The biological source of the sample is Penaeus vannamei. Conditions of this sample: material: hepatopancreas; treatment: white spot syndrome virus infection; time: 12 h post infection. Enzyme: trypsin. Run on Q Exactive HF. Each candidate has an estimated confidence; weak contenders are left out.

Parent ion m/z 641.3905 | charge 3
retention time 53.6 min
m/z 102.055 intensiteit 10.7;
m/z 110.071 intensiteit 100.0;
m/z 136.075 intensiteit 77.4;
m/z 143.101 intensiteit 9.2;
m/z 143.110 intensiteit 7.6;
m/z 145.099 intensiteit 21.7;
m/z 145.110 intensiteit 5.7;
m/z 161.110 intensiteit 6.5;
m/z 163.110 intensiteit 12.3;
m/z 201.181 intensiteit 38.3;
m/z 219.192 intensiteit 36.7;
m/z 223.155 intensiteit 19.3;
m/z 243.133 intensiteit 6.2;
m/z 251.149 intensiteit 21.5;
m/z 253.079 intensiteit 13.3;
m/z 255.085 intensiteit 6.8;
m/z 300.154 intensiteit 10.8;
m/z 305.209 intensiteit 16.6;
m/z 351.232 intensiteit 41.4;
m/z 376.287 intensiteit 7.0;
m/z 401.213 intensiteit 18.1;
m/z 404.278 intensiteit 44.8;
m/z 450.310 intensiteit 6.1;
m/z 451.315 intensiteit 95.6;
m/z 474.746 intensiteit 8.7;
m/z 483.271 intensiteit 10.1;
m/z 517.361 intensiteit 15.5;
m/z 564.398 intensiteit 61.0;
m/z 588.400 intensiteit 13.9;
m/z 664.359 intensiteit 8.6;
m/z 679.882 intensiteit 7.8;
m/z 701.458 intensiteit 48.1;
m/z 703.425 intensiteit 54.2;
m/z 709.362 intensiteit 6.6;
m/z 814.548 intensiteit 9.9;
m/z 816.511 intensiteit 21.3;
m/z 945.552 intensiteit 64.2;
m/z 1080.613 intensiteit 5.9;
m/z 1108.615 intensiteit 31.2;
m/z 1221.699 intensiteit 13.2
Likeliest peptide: (itraq8)-VLADLEYIHIK(itraq8) - high, 99%
Mods: an iTRAQ 8-plex tag on the N-terminus and an iTRAQ 8-plex tag on K11
Monoisotopic mass: 1921.1498 Da
Matched intensity: 79%
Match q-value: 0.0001
Protein match: Putative basement membrane-specific heparan sulfate proteoglycan core protein isoform X11 (C7M84_005268, A0A3R7SUV3)
Residues: 157-167
Precursor neutral mass: 1921.150 Da
Stretches of unproven order: none
Peak assignments: 451.315 = y1 +K(itraq8), 564.398 = y2 +I, 701.458 = y3 +H, 351.232 = y3^2, 814.548 = y4 +I, 404.278 = b1 +(itraq8)-V, 517.361 = b2 +L, 588.400 = b3 +A, 703.425 = b4 +D, 816.511 = b5 +L, 945.552 = b6 +E, 1108.615 = b7 +Y, 1221.699 = b8 +I, 679.882 = b9^2 +H, 376.287 = a1, 1080.613 = a7, 223.155 = internal IH-CO, 243.133 = internal LE, 251.149 = internal IH, 300.154 = internal LAD, 102.055 = immonium E, 110.071 = immonium H, 136.075 = immonium Y, 305.209 = cleaved tag